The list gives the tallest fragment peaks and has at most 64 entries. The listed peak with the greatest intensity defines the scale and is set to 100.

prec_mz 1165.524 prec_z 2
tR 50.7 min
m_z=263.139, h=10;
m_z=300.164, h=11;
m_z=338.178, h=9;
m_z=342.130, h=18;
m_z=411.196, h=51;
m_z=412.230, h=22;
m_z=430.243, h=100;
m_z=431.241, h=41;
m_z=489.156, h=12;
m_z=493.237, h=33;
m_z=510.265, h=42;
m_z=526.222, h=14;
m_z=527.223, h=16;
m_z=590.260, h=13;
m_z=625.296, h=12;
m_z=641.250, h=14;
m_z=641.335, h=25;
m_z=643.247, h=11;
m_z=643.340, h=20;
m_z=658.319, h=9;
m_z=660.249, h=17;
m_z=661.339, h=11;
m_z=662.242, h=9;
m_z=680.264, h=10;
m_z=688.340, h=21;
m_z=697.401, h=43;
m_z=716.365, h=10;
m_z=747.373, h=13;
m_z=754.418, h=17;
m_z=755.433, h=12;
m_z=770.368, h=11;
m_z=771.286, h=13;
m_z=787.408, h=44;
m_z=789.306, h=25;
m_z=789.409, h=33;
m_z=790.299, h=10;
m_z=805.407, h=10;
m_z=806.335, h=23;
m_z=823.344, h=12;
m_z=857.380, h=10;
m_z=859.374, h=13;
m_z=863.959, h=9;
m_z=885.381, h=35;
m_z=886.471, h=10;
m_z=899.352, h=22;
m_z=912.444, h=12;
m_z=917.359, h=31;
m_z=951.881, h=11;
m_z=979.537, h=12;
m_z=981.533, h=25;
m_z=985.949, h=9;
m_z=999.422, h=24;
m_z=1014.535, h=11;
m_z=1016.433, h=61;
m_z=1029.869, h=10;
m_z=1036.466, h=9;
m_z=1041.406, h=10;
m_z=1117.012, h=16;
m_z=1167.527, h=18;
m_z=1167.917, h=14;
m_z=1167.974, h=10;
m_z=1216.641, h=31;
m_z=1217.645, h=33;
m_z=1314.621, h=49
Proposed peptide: EFDDPGQQVPAS[Phospho]PQGPAVPWK [good]
Modifications: phosphorylation on S12
Monoisotopic mass: 2329.0416 Da
Cleavages seen: 8 of 20
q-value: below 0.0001
Source protein: Zinc finger protein 397 (ZNF397, Q8NF99)
Position in protein: 131-151
Taxon: Homo sapiens
Neutral mass: 2329.033 Da
Order not fixed by the main ion series: E1-D4, P5-Q7, P10-S12, P13-Q14, P16-V18, P19-K21
What each peak is: [(411.20, "int. PGQQ"), (412.23, "y(3)-H2O"), (430.24, "y(3)"), (489.16, "b(4)-H2O"), (510.27, "int. PGQQV"), (697.40, "y(6)"), (754.42, "y(7)"), (771.29, "b(7)-H2O"), (789.31, "b(7)"), (899.35, "b(8)-H2O"), (912.44, "y(17)++"), (917.36, "b(8)"), (979.54, "y(9)"), (1016.43, "b(9)"), (1216.64, "y(12)-H3PO4"), (1217.65, "y(12)-H3PO4 isotope"), (1314.62, "y(12)")]

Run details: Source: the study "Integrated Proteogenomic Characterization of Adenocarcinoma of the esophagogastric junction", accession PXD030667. This sample is of Homo sapiens origin. Cleavage enzyme: trypsin. Recorded on autoflex.